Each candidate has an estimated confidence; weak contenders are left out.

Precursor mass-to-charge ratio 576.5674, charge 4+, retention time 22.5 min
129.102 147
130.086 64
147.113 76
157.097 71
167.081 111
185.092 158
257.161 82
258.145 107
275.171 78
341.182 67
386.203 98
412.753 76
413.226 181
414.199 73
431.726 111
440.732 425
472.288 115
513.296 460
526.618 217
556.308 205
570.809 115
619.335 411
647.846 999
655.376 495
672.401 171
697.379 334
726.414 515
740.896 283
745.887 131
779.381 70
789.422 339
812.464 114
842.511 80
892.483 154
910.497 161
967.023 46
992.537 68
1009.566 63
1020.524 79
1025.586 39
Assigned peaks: 647.846 = y13^2, 726.414 = b8, 655.376 = b7, 513.296 = y10^2, 619.335 = y12^2, 789.422 = y16^2, 697.379 = y14^2, 740.896 = y15^2, 526.618 = y16^3, 556.308 = b6, 413.226 = y12^3, 910.497 = b10, 185.092 = internal-PS, 892.483 = b10-H2O, 129.102 = y1-H2O, 570.809 = y11^2, 812.464 = y8, 167.081 = internal-PS-H2O, 258.145 = y2-NH3, 386.203 = y3-NH3, 257.161 = y2-H2O, 275.171 = y2, 147.113 = y1, 157.097 = internal-GV, 992.537 = b11-NH3, 341.182 = internal-PSVG, 130.086 = y1-NH3, 1009.566 = b11, 1025.586 = y10
Suggested sequence: KLDAAGVAPSVGPDGRPGAALQQK, firm, 99%
PTMs: none
Share of listed intensity explained: 82%
Protein match: T-complex protein 1 subunit eta (SS50377_11183, V6LVA0)
Location: 553-576
Measured neutral mass: 2302.240 Da

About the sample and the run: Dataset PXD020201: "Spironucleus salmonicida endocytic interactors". This one is from Spironucleus salmonicida. Recorded for this sample: extract: native anti-HA co-immunoprecipitation eluate. Protein digestion was performed with trypsin. The measurements were made on Orbitrap Fusion Lumos.